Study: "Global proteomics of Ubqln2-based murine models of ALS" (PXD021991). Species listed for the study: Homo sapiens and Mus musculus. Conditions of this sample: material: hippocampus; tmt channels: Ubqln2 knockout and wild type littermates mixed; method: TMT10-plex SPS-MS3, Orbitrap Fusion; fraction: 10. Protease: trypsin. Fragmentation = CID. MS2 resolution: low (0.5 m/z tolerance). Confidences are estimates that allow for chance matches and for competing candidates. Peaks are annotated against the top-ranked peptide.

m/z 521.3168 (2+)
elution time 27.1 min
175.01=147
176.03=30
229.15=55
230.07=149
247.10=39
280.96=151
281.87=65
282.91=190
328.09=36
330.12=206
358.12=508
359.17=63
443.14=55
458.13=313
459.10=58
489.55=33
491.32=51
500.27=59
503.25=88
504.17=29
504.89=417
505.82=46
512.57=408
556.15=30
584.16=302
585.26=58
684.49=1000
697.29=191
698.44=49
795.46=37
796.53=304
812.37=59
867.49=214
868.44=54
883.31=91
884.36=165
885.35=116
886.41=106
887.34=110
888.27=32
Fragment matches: y1 (175.01) | y2-NH3 (229.15) | y4^2 (230.07) | y3-NH3 (328.09) | a1 (330.12) | b1 (358.12) | b1 13C (359.17) | y4 (458.13) | y4 13C (459.10) | p-H2O^2 (512.57) | a3 (556.15) | b3 (584.16) | b3 13C (585.26) | y6 (684.49) | b4 (697.29) | b4 13C (698.44) | b5 (796.53) | b6 (867.49) | b6 13C (868.44)
Possible identities:
- [TMT6plex]-QPEIVAR | fairly high
Error: +0.9 ppm
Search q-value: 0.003
Neutral mass: 1040.619 Da
Residues whose order the peaks leave open: P2-E3